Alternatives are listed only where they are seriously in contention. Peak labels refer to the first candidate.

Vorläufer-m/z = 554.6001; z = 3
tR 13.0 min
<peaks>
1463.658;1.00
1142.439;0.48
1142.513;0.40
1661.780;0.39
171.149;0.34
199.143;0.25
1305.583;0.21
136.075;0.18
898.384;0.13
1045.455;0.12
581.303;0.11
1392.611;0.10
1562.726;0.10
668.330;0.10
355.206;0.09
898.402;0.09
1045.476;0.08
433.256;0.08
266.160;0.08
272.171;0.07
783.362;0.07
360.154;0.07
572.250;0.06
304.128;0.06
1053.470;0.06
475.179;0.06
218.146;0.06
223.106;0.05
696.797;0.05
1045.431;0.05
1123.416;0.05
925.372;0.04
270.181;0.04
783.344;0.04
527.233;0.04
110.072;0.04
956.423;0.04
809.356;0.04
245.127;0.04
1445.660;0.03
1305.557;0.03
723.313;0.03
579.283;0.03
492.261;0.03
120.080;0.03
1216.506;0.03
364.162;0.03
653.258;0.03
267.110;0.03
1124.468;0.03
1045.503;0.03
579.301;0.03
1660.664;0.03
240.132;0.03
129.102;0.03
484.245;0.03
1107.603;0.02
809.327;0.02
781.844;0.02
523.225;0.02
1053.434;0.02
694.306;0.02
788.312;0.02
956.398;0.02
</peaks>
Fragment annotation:
* 1463.658 = y13
* 1142.513 = y10
* 1661.780 = prec
* 171.149 = a2
* 199.143 = b2
* 1305.583 = y11
* 136.075 = imm Y
* 898.384 = y8
* 1045.455 = y9
* 581.303 = y5
* 1392.611 = y12
* 1562.726 = y14
* 668.330 = y6
* 355.206 = y3
* 266.160 = int(HK)
* 783.362 = y7
* 360.154 = int(PFD)
* 475.179 = int(PFDD)
* 218.146 = y2
* 696.797 = y12^2
* 270.181 = b3
* 110.072 = imm H
* 245.127 = int(PF)
* 1445.660 = y13-H2O
* 723.313 = y13-H2O^2
* 120.080 = imm F
* 364.162 = int(PEH)
* 267.110 = int(EH)
* 484.245 = y4
* 523.225 = y9^2
Candidate: VVASYPFDDSPEHKA (confidence 99%)
PTMs: none; Formula: C75H108N18O25; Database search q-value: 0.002; From protein: Carboxypeptidase D (CPD, O75976); Species: Homo sapiens; Order not shown by the fragments: K14-A15

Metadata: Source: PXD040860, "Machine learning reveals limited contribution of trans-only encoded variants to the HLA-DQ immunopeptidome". Origin (species): Homo sapiens. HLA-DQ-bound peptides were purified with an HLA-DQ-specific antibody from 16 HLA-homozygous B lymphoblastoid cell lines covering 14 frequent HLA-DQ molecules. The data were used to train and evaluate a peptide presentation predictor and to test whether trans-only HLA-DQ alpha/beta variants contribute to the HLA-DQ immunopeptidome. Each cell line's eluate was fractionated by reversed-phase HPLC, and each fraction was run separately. Experimental condition: run type: fraction series; strain: IHW09084; material: HLA-homozygous B lymphoblastoid cells; medium: RPMI with 15% fetal bovine serum and sodium pyruvate; extract: HLA-DQ-bound peptides (SPVL3 antibody affinity eluate); fraction: RP-HPLC fraction 19. Take into account that no protease digestion was applied to these peptides. Run on TripleTOF 5600.